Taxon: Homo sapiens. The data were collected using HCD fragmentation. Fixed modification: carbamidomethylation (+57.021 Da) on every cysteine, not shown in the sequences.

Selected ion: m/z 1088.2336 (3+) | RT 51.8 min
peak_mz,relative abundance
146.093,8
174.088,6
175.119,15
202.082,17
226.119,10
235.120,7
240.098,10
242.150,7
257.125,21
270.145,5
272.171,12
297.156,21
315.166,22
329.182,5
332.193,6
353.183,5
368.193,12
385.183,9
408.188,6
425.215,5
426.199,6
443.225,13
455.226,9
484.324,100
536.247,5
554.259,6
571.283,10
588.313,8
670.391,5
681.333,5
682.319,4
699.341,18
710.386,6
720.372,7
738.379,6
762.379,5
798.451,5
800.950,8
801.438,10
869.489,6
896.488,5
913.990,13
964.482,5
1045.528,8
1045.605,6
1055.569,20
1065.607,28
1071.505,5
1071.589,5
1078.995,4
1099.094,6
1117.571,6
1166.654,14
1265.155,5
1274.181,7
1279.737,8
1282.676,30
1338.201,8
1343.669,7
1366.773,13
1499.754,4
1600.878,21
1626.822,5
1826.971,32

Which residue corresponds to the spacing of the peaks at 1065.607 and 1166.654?
The match is threonine (T): gap 101.047, residue mass 101.048.

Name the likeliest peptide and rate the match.
NSLQQQPQAASPSVPEPHSLTPVAQADPLVR
Probability: 99%
Competing matches: nothing close

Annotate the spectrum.
y4: 484.324
y17: 1826.971
y25++: 1282.676
y10: 1065.607
b3: 315.166
internal QQ: 257.125
y15: 1600.878
b3-H2O: 297.156
y20++: 1055.569
b6: 699.341
b2: 202.082
y1: 175.119
y11: 1166.654
y13: 1366.773
y17++: 913.990
b4: 443.225
internal PQAA: 368.193
b5: 571.283
internal QP: 226.119
internal QQQ: 385.183
internal PQAAS: 455.226
y26-NH3++: 1338.201
y12: 1279.737
y15++: 800.950
internal PH: 235.120
internal LQ: 242.150
y8: 869.489
b4-NH3: 426.199
y21++: 1099.094
a2: 174.088
b5-NH3: 554.259
b6-H2O: 681.333
y6: 670.391
internal SLQ: 329.182
b4-H2O: 425.215
y7: 798.451
b6-NH3: 682.319